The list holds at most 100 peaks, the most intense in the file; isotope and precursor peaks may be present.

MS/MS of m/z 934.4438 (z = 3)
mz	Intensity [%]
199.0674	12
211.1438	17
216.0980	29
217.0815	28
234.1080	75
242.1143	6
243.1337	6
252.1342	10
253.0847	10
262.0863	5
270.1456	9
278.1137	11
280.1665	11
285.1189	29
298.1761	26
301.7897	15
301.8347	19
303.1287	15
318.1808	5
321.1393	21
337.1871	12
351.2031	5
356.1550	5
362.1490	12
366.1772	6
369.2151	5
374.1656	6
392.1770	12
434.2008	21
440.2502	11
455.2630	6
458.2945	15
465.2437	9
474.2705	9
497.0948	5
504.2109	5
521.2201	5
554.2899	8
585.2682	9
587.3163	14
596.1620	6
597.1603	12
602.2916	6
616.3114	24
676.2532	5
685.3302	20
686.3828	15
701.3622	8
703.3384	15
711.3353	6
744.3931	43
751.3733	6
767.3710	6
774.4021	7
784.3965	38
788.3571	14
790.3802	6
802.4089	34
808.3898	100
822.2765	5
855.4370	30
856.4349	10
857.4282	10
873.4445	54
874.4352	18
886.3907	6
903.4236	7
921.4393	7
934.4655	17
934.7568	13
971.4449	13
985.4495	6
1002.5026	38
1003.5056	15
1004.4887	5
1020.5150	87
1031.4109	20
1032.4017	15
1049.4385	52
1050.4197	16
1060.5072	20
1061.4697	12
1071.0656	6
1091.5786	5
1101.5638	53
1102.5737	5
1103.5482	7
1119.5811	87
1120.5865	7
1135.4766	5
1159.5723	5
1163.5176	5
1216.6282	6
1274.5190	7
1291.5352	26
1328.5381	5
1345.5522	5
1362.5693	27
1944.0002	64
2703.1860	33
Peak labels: 234.1080 y2; 321.1393 y3; 392.1770 y4; 521.2201 y5; 1328.5381 y12; 434.2008 b4; 602.2916 b6; 703.3384 b7; 802.4089 b8; 873.4445 b9; 1020.5150 b10; 1119.5811 b11; 1216.6282 b12; 216.0980 y2-H2O; 217.0815 y2-NH3; 303.1287 y3-H2O; 374.1656 y4-H2O; 585.2682 b6-NH3; 685.3302 b7-H2O; 784.3965 b8-H2O; 855.4370 b9-H2O; 1002.5026 b10-H2O; 1101.5638 b11-H2O; 1091.5786 a11; 211.1438 internal PI; 243.1337 internal LE; 252.1342 internal PAT-H2O; 262.0863 internal NM[Oxidation]; 270.1456 internal PAT; 278.1137 internal YN; 280.1665 internal PIS-H2O; 298.1761 internal PIS; 318.1808 internal VAF; 369.2151 internal PATV; 440.2502 internal PATVA; 504.2109 internal NM[Oxidation]LE; 587.3163 internal PATVAF; 616.3114 internal PISGFN; 856.4349 b9-H2O 13C; 1003.5056 b10-H2O 13C; 1102.5737 b11-H2O 13C; 1120.5865 b11 13C
What it could be:
1. VGYNPATVAFVPISGFNGDNM[Oxidation]LEASTN | 99%
Modifications: oxidation on M21
Chemical formula: C123H185N31O42S
Precursor error: +2.9 ppm
Share of listed intensity explained: 51%
Backbone bonds with an ion: 13 of 26
Source protein: Elongation factor 1-alpha (TEF, Q09069)
Location: 180-206
Species: Sordaria macrospora
Precursor neutral mass: 2800.310 Da
Cleavage: one end was not made by the enzyme
Residues whose order the peaks leave open: V1-N4, P5-A6, I13-G15, F16-L22, T26-N27

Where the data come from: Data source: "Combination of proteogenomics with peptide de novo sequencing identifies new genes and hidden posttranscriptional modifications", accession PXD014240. Species: Sordaria macrospora. The sample: strain: R19027 (wild type); genotype: wild type; genome: PRJNA391581; material: mycelium; time: 7 days; medium: BMM liquid medium; method: trypsin digestion, pH 8. Digested with trypsin.